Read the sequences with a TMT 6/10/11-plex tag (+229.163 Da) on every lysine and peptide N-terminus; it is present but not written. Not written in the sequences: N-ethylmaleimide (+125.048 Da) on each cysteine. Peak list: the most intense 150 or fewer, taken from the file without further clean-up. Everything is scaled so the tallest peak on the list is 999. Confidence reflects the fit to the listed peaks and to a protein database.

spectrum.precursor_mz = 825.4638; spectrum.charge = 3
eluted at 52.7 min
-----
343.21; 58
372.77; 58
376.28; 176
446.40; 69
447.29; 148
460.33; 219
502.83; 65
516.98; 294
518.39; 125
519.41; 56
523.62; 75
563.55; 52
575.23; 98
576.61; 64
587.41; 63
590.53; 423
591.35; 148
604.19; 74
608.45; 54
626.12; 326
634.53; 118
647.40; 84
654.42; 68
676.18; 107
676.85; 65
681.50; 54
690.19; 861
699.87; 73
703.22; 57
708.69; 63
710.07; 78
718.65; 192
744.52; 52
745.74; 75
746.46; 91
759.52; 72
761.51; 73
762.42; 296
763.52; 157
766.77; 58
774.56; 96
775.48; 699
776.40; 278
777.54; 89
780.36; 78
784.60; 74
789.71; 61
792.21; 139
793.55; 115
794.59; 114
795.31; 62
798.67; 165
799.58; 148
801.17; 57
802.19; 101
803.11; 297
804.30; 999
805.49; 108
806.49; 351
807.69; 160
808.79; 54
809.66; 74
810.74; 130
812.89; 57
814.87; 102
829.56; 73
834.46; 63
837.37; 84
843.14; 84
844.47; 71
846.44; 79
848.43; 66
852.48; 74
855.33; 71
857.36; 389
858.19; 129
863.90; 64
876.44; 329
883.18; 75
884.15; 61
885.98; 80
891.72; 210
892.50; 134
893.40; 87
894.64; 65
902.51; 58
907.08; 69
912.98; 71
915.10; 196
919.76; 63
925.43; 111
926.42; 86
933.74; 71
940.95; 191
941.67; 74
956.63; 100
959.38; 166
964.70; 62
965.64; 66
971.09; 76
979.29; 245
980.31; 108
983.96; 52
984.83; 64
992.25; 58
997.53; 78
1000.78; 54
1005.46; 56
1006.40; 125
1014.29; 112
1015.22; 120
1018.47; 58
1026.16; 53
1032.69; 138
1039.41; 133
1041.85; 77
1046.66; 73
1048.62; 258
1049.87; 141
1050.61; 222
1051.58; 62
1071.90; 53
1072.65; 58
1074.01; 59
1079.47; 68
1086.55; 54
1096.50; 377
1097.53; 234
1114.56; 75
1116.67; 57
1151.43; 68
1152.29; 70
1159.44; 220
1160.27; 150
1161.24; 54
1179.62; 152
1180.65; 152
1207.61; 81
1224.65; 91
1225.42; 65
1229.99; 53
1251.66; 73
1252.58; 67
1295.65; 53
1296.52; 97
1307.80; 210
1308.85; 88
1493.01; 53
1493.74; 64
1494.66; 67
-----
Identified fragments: 376.28 y1 +K, 447.29 y2 +A, 518.39 y3 +A, 647.40 y4 +E, 762.42 y5 +S(+27.99), 925.43 y6 +Y, 1039.41 y7 +N, 1096.50 y8 +G, 1224.65 y9 +Q, 1295.65 y10 +A, 587.41 b1 +K, 460.33 b4(2+) +FNA, 1032.69 b5 +L, 516.98 b5(2+), 1179.62 b6 +F, 590.53 b6(2+), 626.12 b7(2+) +A, 690.19 b8(2+) +Q, 718.65 b9(2+) +G, 775.48 b10(2+) +N, 857.36 b11(2+) +Y, 979.29 b13(2+) +S(+27.99)E, 519.41 y3 13C, 763.52 y5 13C, 1097.53 y8 13C
Peptide call: KFNALFAQGNYS(+27.99)EAAK
Probability: 0.90
Elemental formula: C105[13C]12H179N24[15N]3O31
Theoretical neutral mass: 2473.3574 Da
Share of listed intensity explained: 32%
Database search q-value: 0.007
Neutral mass: 2473.370 Da

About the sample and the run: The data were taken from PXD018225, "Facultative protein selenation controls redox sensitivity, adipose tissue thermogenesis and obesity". This sample is of Mus musculus origin. For digestion, trypsin was used. Spectra were acquired by CID fragmentation; the instrument was LTQ Orbitrap Velos. The fragment scans are low resolution (about ±0.5 m/z).